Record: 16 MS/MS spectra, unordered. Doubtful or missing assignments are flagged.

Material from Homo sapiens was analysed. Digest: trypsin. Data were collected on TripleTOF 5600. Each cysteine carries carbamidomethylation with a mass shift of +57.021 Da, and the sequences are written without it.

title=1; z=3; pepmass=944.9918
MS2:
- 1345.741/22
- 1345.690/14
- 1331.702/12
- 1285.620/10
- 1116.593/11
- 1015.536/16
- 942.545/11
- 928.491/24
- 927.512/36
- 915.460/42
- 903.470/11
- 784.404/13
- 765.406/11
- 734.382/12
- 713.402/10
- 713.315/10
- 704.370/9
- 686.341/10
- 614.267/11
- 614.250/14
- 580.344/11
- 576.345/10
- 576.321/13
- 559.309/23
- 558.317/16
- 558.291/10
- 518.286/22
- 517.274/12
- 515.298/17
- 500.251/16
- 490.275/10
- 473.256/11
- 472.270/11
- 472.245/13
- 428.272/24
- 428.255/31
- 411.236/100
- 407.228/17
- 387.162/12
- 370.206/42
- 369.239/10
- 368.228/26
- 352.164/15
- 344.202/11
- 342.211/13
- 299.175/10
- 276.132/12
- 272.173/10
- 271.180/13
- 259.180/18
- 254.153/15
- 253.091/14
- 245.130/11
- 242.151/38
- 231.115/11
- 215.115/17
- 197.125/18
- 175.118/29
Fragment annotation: no ion series assigned
Top candidate: not identified

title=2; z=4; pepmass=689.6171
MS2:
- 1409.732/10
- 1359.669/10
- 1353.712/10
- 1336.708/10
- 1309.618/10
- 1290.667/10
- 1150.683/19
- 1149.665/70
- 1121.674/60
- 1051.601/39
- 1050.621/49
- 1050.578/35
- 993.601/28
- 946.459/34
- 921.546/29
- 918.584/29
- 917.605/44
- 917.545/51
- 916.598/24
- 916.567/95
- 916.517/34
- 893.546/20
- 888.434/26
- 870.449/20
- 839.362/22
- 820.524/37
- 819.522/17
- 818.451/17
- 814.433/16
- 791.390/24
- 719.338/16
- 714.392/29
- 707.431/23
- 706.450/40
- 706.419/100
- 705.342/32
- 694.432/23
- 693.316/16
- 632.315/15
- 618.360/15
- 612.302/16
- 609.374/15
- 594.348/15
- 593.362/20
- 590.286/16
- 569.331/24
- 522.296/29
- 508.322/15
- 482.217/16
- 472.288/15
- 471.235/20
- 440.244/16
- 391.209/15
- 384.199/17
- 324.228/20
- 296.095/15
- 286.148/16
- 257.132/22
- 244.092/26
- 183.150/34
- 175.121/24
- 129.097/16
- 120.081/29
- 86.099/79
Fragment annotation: L/I immonium (86.099); F immonium (120.081); y1 (175.121); b7++ (384.199); y11++ (594.348); y7-H2O (707.431); y19++ (1051.601); b12 (1353.712)
Top candidate: ERHSSGILPTFQTNLTFTVPISPGR
Confidence in the match: 30%

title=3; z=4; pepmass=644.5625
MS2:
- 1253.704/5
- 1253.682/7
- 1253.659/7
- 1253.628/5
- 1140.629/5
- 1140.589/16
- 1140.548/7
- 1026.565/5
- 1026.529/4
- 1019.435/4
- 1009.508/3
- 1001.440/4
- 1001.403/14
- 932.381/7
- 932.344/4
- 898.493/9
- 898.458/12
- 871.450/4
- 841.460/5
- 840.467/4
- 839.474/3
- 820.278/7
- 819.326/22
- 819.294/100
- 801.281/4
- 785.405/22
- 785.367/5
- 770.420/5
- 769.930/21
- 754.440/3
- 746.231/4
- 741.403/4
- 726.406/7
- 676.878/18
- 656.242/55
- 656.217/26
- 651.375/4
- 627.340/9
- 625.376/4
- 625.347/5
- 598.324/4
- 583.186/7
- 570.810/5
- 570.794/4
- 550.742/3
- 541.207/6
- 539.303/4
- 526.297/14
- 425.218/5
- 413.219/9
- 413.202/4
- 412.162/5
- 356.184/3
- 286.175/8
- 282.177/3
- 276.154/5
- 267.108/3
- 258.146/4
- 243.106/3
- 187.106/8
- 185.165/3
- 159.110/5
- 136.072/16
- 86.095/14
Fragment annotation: no ion series assigned
Top candidate: none found

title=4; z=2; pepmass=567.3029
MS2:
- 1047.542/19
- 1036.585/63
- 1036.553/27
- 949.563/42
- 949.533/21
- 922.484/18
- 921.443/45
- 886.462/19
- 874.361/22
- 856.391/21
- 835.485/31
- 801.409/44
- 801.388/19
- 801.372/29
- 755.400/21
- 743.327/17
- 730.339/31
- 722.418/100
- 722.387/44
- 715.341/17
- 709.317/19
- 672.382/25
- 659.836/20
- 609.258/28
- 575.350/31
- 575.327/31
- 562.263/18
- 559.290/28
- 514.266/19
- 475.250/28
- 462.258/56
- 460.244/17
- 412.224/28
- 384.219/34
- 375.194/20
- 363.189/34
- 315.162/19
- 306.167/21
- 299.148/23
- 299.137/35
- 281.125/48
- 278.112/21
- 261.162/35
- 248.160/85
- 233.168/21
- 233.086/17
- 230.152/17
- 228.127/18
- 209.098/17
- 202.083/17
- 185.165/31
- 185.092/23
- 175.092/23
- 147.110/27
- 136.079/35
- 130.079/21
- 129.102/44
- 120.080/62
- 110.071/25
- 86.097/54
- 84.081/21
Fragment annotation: no ion series assigned
Top candidate: no peptide assigned

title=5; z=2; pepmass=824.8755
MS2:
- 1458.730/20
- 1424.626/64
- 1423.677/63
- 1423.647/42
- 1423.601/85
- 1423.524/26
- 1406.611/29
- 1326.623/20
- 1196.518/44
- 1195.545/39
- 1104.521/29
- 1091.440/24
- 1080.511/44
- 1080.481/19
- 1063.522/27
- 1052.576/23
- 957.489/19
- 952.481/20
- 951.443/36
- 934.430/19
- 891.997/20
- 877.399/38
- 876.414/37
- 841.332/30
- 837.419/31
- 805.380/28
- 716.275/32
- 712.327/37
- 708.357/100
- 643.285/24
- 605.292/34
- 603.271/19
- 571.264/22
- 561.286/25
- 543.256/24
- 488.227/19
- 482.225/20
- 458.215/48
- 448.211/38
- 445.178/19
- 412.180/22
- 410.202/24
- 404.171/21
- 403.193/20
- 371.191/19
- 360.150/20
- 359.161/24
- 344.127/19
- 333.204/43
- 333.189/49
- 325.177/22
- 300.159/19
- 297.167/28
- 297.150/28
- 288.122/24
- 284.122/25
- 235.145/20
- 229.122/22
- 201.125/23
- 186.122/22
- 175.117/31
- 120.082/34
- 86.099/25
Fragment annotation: no ion series assigned
Top candidate: unassigned

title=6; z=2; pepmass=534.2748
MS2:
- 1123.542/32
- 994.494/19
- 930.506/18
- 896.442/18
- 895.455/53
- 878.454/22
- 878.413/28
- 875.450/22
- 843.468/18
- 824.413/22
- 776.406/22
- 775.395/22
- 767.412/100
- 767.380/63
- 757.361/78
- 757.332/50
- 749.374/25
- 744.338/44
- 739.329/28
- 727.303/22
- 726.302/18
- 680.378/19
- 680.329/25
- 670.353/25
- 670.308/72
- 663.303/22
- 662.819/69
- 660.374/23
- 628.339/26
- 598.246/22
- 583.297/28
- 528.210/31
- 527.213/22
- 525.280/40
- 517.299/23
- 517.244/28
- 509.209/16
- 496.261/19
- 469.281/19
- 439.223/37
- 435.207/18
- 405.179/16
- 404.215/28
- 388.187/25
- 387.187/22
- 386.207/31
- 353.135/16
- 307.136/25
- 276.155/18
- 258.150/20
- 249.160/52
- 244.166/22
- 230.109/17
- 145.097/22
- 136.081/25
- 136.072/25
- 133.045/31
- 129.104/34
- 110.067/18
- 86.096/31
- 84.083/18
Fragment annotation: L/I immonium (86.096); y1-H2O (129.104); a2 (145.097); y2 (276.155); y3-H2O (386.207); y3-NH3 (387.187); b4 (388.187); y3 (404.215); y7-H2O++ (439.223); y4 (517.299); y6-H2O (749.374); y6 (767.380); y7-NH3 (878.413); y7 (895.455)
Top candidate: ATQSYLQEK
Confidence in the match: 85%
Formula: C46H74N12O17 | Monoisotopic mass: 1066.5295 Da

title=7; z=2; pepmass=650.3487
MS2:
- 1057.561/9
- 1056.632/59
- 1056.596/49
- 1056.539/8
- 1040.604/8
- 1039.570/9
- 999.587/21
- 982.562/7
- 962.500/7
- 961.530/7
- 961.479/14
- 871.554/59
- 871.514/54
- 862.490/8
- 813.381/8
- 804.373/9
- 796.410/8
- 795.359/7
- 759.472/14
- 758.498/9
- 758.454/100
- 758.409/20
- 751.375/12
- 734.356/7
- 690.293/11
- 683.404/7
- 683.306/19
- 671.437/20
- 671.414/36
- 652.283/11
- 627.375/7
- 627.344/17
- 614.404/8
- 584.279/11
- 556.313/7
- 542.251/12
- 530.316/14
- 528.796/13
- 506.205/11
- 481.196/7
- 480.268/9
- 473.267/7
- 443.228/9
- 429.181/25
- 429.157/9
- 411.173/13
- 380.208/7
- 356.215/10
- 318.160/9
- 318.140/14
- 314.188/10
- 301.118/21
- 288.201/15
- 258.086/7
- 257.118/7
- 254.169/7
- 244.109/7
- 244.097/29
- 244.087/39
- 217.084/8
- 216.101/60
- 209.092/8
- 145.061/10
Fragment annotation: no ion series assigned
Top candidate: unassigned

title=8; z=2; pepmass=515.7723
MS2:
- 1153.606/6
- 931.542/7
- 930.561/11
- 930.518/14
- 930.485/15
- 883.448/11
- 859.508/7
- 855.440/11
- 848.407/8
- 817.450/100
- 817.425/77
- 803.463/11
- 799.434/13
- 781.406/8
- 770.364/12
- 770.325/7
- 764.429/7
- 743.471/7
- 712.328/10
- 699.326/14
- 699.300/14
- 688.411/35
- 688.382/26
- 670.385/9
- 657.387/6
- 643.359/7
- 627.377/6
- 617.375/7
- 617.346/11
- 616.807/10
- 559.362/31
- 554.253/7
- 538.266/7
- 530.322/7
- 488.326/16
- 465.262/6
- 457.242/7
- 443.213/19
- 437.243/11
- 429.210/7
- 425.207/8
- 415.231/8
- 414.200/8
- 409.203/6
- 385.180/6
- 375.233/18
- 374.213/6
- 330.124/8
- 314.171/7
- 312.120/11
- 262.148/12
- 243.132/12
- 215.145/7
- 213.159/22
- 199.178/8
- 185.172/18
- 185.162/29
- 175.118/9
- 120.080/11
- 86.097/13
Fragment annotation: L/I immonium (86.097); y1 (175.118); y2 (262.148); y3 (375.233); y4 (488.326); y5 (559.362); y6-H2O (670.385); y6 (688.411)
Top candidate: QDVEALLSR
Confidence in the match: 90%
Formula: C43H75N13O16 | Monoisotopic mass: 1029.5455 Da

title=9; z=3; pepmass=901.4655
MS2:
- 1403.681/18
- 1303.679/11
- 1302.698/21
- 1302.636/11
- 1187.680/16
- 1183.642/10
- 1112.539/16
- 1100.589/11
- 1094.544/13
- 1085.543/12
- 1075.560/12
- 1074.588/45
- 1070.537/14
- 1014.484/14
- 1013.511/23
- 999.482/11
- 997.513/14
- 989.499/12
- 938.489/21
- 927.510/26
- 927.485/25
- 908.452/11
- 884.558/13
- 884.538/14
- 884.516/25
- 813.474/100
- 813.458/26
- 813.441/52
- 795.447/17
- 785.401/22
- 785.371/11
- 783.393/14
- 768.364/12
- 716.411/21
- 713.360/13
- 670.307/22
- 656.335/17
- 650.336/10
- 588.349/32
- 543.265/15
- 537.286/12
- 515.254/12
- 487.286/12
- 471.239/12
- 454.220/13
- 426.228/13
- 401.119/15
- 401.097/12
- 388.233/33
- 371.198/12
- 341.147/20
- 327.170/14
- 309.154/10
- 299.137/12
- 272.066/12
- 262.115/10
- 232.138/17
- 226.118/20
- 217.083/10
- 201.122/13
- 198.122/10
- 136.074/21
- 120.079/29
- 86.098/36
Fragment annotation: no ion series assigned
Top candidate: none found

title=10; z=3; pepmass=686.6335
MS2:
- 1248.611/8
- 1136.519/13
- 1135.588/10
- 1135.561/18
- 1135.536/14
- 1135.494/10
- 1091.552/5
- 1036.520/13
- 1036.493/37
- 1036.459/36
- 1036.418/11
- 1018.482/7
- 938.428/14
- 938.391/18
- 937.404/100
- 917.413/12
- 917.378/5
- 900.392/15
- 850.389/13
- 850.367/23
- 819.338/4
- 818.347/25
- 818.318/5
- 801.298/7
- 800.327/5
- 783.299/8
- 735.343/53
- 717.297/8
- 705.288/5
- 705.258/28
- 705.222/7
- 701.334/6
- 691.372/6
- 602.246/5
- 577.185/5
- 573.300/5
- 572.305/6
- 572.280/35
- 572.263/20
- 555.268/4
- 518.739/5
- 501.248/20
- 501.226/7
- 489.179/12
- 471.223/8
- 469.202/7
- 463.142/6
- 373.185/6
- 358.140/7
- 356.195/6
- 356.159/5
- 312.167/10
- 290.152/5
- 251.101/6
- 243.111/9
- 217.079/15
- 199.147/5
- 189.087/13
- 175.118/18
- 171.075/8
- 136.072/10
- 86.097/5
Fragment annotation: no ion series assigned
Top candidate: unknown

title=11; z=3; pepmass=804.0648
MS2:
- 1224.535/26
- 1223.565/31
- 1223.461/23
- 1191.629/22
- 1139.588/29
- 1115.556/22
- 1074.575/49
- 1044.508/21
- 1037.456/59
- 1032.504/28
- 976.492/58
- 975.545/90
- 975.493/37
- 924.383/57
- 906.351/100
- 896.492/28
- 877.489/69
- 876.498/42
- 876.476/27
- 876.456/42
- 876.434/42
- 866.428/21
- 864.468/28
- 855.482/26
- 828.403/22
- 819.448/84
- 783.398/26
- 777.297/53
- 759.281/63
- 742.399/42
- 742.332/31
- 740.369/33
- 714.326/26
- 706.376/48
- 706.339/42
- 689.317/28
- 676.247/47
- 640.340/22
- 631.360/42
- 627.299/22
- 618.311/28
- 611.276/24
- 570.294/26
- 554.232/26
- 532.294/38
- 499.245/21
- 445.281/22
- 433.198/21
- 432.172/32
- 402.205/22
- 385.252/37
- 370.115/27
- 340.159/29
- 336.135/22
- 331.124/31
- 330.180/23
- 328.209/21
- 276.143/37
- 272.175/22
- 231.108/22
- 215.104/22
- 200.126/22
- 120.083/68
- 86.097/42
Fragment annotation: y5++ (330.180); b12++ (570.294); b18++ (783.398); y7-NH3 (828.403); b20++ (876.434); y10 (1044.508); y11 (1115.556); b12 (1139.588)
Top candidate: QRGAEAGQGARGGVAAGAEGCRPAR
Confidence in the match: 60%

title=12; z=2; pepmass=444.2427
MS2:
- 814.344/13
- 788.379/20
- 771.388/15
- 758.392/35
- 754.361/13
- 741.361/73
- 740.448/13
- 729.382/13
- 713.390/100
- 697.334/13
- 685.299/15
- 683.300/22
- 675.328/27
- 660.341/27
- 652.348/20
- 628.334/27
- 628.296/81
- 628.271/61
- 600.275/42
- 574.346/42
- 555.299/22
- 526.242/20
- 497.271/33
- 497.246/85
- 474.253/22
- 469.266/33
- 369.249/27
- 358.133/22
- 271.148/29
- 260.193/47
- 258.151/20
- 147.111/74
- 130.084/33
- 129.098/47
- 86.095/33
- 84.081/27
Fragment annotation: L/I immonium (86.095); y1-NH3 (130.084); y1 (147.111); y2 (260.193); b2 (271.148); b4 (497.246); b5 (628.271); b6 (741.361)
Top candidate: RNPEMLK
Confidence in the match: 70%

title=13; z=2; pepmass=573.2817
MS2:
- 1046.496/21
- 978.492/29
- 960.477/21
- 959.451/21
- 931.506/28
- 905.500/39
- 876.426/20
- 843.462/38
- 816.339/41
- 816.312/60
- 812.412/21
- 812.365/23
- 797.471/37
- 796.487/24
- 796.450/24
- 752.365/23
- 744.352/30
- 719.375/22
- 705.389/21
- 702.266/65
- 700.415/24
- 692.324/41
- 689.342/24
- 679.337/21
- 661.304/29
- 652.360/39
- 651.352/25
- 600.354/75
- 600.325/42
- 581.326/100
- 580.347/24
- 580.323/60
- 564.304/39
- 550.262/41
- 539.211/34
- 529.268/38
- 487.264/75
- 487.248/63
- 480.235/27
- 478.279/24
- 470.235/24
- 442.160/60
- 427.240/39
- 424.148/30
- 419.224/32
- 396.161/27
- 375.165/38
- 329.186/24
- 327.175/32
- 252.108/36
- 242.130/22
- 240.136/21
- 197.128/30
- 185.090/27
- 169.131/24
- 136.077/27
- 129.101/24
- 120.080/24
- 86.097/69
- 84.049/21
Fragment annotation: no ion series assigned
Top candidate: no peptide assigned

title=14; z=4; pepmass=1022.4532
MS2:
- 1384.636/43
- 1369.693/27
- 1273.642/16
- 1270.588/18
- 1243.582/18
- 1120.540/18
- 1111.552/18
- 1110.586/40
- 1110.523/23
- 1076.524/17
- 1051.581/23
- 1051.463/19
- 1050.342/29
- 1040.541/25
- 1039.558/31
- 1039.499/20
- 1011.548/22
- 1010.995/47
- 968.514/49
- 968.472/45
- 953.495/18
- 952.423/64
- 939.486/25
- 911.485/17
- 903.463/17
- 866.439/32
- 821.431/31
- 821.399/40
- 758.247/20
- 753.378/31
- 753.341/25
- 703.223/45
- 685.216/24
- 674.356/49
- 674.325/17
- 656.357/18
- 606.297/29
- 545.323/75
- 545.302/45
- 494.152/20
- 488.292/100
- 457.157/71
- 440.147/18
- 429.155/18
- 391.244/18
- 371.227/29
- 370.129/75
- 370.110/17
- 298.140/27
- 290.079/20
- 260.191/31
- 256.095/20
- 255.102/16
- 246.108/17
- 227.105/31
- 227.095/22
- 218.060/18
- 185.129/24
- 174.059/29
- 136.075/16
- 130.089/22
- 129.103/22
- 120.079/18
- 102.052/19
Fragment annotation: no ion series assigned
Top candidate: not identified

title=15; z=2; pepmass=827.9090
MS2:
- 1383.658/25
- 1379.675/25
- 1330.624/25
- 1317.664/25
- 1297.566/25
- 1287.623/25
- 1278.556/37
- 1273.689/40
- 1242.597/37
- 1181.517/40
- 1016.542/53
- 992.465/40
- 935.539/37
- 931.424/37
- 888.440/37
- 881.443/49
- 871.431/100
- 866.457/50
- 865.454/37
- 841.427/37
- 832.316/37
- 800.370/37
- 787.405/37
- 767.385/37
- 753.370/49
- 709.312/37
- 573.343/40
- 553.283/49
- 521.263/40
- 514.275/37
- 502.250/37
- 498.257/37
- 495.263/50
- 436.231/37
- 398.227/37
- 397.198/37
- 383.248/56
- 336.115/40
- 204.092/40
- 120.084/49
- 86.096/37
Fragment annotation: no ion series assigned
Top candidate: no peptide assigned

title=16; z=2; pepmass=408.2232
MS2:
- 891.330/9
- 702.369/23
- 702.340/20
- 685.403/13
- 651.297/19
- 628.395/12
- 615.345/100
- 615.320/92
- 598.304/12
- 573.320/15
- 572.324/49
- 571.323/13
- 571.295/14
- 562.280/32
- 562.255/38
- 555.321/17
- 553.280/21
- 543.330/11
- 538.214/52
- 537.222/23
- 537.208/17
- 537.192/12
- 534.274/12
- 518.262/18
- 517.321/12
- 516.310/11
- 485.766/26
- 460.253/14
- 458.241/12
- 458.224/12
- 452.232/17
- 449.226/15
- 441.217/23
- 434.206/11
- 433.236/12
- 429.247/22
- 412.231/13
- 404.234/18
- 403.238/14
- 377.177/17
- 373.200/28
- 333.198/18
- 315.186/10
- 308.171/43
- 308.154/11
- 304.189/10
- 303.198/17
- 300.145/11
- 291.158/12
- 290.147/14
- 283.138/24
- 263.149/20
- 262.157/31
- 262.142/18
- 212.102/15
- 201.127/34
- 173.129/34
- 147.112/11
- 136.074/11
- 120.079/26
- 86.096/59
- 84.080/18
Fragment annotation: L/I immonium (86.096); y1 (147.112); a2 (173.129); b2 (201.127); y5++ (308.171); y2-H2O (315.186); y2 (333.198); y3 (404.234); b4 (412.231); y5-NH3 (598.304); y6 (702.369)
Top candidate: LSPNAWK
Confidence in the match: 75%